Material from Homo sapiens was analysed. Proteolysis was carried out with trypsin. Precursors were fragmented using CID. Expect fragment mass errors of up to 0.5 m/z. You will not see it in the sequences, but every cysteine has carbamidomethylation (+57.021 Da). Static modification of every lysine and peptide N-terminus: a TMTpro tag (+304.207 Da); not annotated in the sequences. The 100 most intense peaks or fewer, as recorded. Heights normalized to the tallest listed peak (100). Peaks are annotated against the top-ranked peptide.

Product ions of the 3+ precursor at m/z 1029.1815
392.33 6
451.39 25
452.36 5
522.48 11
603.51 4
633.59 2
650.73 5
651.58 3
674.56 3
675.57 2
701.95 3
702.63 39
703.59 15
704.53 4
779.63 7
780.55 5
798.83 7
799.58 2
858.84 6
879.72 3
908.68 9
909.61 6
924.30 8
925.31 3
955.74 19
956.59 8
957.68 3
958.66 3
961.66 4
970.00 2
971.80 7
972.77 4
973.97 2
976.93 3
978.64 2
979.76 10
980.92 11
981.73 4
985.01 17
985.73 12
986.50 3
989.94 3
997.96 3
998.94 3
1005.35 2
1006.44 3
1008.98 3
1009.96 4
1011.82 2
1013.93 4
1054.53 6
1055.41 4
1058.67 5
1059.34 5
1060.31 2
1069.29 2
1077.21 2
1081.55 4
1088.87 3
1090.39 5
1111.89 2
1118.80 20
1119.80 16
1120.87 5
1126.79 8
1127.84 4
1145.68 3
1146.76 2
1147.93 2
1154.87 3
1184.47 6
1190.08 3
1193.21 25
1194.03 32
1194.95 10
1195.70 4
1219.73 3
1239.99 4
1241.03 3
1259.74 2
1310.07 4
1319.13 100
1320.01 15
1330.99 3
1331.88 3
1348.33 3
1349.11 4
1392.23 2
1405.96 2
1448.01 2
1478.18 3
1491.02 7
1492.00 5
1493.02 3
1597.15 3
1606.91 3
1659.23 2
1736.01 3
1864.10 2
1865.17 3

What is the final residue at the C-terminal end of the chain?
Residue: lysine (K).

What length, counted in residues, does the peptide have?
Residue count: 23.

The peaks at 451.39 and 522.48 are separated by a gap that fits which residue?
The residue matching the gap of 71.09 is alanine (A), residue mass 71.04.

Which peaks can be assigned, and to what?
451.39: y1, 522.48: y2, 650.73: y3, 779.63: y4, 908.68: y5, 979.76: y6, 1126.79: y7, 1239.99: y8, 603.51: b3, 702.63: b4, 799.58: b5, 1118.80: b8, 1330.99: b10, 924.30: b15 2+, 980.92: b16 2+, 633.59: y3-NH3, 961.66: y6-H2O, 452.36: y1 isotope, 651.58: y3 isotope, 703.59: b4 isotope, 780.55: y4 isotope, 909.61: y5 isotope, 1119.80: b8 isotope, 1127.84: y7 isotope, 1241.03: y8 isotope, 1331.88: b10 isotope

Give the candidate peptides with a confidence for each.
SPNVPGDFPDCPAGMLFAEEQAK
ID confidence: 0.99

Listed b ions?
b3, b4, b5, b8, b10, b15 and b16.

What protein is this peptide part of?
Ribonucleases P/MRP protein subunit POP1 (POP1, Q99575), residues 656 to 678.

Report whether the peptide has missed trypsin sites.
Count: 0.